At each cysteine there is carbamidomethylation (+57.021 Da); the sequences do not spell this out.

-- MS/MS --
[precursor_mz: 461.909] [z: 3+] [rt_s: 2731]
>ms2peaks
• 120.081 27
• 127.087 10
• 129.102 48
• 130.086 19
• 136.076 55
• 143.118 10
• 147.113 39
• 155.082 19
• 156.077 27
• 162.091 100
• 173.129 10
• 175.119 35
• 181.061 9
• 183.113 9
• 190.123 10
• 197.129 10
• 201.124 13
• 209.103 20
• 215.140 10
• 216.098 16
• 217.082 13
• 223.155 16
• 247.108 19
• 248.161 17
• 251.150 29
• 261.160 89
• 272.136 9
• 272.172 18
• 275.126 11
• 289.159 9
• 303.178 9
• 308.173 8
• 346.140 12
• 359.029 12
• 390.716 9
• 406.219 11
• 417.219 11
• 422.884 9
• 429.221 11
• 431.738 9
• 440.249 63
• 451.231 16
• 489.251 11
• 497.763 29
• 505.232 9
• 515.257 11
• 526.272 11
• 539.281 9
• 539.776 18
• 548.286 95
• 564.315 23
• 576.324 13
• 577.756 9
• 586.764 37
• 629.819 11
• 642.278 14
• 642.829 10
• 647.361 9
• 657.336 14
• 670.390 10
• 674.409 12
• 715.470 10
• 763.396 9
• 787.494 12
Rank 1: (+26.02)-VYTDVNTHRPR
Certainty: 85%
Modifications: an acetaldehyde adduct on the N-terminus
Matched intensity: 37%
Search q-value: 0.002
Order not shown by the fragments: N6-R9
Ion assignments: 136.08 immonium Y, 175.12 y1+, 261.16 a2+, 272.17 y2+, 289.16 b2+, 390.72 y6++, 431.74 y7-NH3++, 440.25 y7++, 489.25 y8-NH3++, 497.76 y8++, 505.23 b4+, 539.28 y9-H2O++, 539.78 y9-NH3++, 548.29 y9++, 629.82 y10++, 763.40 y6-NH3+

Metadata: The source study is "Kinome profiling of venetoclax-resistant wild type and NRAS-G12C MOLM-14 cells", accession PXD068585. The sample was prepared from Homo sapiens. The enzyme used for digestion was trypsin. Spectra from Q Exactive HF, fragmentation method HCD.